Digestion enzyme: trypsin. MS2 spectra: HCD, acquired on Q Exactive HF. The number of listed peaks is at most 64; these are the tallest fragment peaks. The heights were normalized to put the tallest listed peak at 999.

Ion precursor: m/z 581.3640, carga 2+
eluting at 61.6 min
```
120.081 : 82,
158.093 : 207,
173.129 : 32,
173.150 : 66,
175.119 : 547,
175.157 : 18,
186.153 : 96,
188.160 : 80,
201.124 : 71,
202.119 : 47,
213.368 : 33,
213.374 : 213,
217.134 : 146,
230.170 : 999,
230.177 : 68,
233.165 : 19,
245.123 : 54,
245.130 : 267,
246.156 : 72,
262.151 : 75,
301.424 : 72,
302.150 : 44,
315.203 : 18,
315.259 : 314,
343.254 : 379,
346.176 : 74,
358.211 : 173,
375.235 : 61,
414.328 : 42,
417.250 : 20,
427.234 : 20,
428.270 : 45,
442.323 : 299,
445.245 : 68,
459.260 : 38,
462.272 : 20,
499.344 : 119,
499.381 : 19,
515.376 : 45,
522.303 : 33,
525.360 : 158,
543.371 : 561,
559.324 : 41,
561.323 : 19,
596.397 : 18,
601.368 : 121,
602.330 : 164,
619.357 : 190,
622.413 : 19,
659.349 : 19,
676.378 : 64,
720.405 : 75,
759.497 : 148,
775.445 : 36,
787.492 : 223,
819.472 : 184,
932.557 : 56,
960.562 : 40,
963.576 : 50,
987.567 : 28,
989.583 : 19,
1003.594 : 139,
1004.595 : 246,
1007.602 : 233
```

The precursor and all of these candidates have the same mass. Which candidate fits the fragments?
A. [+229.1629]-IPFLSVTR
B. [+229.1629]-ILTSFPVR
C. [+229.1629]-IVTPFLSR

C - [+229.1629]-IVTPFLSR. Counting the matched b and y ions gives 6 for A, 3 for B and 11 for C.

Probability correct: 0.99
Assigned peaks: {"120.081": "immonium F", "158.093": "y1-NH3+", "173.129": "internal VT-CO", "175.119": "y1+", "201.124": "internal VT", "217.134": "internal PF-CO", "230.170": "whole tag", "245.123": "y2-NH3+", "245.130": "internal PF", "262.151": "y2+", "315.259": "a1+", "343.254": "b1+", "346.176": "internal TPF", "358.211": "y3-NH3+", "375.235": "y3+", "414.328": "a2+", "442.323": "b2+", "445.245": "internal VTPF", "459.260": "internal TPFL", "515.376": "a3+", "522.303": "y4+", "525.360": "b3-H2O+", "543.371": "b3+", "602.330": "y5-NH3+", "619.357": "y5+", "622.413": "b4-H2O+", "720.405": "y6+", "759.497": "a5+", "787.492": "b5+", "819.472": "y7+"}